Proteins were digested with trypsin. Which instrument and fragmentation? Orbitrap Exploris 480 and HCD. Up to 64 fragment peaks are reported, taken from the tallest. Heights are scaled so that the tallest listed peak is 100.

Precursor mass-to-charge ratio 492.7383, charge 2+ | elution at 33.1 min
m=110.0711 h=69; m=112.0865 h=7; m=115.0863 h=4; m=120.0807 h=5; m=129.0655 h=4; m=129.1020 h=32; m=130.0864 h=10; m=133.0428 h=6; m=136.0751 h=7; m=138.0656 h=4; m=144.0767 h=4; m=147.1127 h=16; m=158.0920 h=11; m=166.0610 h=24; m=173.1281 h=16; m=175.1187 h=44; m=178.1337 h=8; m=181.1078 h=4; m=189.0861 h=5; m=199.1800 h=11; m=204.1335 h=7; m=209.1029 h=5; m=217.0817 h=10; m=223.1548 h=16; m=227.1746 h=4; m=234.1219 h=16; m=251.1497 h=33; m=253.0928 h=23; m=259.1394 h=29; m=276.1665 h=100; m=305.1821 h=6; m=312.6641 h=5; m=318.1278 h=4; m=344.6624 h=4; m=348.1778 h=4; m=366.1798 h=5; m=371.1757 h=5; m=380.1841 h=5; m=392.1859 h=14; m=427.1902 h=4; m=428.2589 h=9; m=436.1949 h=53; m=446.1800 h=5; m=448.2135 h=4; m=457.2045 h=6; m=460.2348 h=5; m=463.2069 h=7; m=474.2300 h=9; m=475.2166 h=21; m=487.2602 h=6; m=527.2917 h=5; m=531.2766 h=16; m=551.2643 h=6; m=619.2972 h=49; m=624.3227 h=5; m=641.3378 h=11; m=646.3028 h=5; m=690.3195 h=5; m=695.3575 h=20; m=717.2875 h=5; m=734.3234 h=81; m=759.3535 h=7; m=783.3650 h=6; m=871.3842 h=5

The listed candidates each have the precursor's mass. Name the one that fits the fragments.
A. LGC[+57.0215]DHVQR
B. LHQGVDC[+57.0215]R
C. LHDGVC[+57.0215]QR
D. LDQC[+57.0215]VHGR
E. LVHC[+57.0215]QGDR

LHDGVC[+57.0215]QR, candidate C. The b and y ion matches total 3 for A, 5 for B, 8 for C, 3 for D and 5 for E.

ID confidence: 0.99
Assignments: imm(H) (110.0711); imm(R-NH3) (112.0865); imm(C(cam)) (133.0428); y1-NH3+ (158.0920); y1+ (175.1187); a2+ (223.1548); b2+ (251.1497); int. HD (253.0928); b3+ (366.1798); y7-H2O++ (427.1902); y7++ (436.1949); y3-NH3+ (446.1800); y3+ (463.2069); y5+ (619.2972); y6+ (734.3234); y7+ (871.3842)